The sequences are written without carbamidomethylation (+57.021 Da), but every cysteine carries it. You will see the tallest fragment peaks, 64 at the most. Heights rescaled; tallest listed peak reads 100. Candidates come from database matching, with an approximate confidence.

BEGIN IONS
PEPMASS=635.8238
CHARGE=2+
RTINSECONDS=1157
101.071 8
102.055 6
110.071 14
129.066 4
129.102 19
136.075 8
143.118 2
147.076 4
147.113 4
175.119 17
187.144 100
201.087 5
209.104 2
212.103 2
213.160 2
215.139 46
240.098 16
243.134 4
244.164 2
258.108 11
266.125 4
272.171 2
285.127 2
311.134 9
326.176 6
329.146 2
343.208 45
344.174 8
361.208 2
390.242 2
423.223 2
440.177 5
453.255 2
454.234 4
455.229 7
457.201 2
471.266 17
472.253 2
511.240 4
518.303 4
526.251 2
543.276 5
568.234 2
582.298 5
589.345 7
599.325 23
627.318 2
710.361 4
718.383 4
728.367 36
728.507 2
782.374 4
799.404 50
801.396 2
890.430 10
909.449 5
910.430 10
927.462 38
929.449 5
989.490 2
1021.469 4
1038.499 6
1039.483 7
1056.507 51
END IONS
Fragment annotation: y1 +R = 175.119 | y3 +PA = 343.208 | y4 +Q = 471.266 | y5 +Q = 599.325 | y6 +E = 728.367 | y7 +A = 799.404 | y8 +Q = 927.462 | y9 +E = 1056.507 | b2 +TL = 215.139 | b5 +EQA = 543.276 | y4-H2O = 453.255 | y5-NH3 = 582.298 | y6-H2O = 710.361 | y8-H2O = 909.449 | y8-H2O^2 = 455.229 | y9-H2O = 1038.499 | y9-NH3 = 1039.483 | b4-H2O = 454.234 | b5-NH3 = 526.251 | b7-H2O = 782.374 | b8-H2O = 910.430 | a2 = 187.144 | AE internal = 201.087 | EQ-H2O internal = 240.098 | LE internal = 243.134 | EQ internal = 258.108 | EQA-H2O internal = 311.134 | EQA internal = 329.146 | QAEQ internal = 457.201 | Q immonium = 101.071 | E immonium = 102.055
Best match: TLEQAEQQPAR (confidence 99%)
Chemical formula: C52H87N17O20
Precursor error: +1.4 ppm
Explained intensity: 79%
Backbone bonds with an ion: 8 of 10
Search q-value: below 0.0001
Measured neutral mass: 1269.633 Da
Stretches of unproven order: T1-L2, P9-A10

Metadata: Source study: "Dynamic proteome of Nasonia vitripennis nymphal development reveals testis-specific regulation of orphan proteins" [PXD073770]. Organism of origin: Nasonia vitripennis. Digestion: trypsin. Which instrument? Q Exactive HF.